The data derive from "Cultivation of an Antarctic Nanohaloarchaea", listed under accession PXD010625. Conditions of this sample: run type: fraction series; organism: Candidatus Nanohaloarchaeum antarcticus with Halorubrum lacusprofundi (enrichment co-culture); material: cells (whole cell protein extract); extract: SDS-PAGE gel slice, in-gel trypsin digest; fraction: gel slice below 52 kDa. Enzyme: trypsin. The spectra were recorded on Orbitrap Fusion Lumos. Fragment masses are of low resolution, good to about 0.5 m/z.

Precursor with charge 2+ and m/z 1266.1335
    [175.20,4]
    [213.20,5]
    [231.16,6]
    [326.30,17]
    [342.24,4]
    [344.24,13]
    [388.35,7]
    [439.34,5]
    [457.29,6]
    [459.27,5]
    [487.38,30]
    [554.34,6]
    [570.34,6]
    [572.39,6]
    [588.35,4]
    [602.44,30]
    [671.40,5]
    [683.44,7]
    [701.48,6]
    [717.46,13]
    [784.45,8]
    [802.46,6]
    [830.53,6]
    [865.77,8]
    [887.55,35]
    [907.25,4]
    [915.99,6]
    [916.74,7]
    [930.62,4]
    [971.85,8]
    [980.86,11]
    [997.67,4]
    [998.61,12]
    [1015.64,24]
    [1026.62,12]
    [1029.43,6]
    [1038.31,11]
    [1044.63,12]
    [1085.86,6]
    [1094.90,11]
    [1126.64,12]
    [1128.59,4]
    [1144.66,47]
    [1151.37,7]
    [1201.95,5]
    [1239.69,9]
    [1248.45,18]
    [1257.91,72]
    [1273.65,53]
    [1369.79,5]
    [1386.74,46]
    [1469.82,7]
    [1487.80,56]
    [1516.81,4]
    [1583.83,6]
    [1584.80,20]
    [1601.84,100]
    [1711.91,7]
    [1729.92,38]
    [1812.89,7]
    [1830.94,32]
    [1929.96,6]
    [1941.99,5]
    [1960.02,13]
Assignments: 175.20 y1, 388.35 y3, 487.38 y4, 602.44 y5, 717.46 y6, 830.53 y7, 887.55 y8, 1015.64 y9, 1144.66 y10, 1273.65 y11, 1386.74 y12, 1487.80 y13, 1601.84 y14, 1729.92 y15, 865.77 y15^2, 1830.94 y16, 915.99 y16^2, 1960.02 y17, 980.86 y17^2, 1038.31 y18^2, 1094.90 y19^2, 1151.37 y20^2, 1201.95 y21^2, 231.16 b2, 344.24 b3, 457.29 b4, 572.39 b5, 701.48 b6, 802.46 b7, 930.62 b8, 1044.63 b9, 1516.81 b13, 1929.96 b17, 997.67 y9-H2O, 998.61 y9-NH3, 1126.64 y10-H2O, 1469.82 y13-H2O, 1583.83 y14-H2O, 1584.80 y14-NH3, 1711.91 y15-H2O, 1812.89 y16-H2O, 1941.99 y17-H2O, 213.20 b2-H2O, 326.30 b3-H2O, 439.34 b4-H2O, 554.34 b5-H2O, 683.44 b6-H2O, 784.45 b7-H2O, 1026.62 b9-H2O, 1128.59 b10-NH3
Candidate peptides:
1. ETIIDETKNTLEEQGLDDVNVR: 0.90
Elemental formula: C105H175N29O43; Calculated monoisotopic mass: 2530.2399 Da; Precursor mass error: +5.0 ppm; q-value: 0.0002; Neutral mass: 2530.252 Da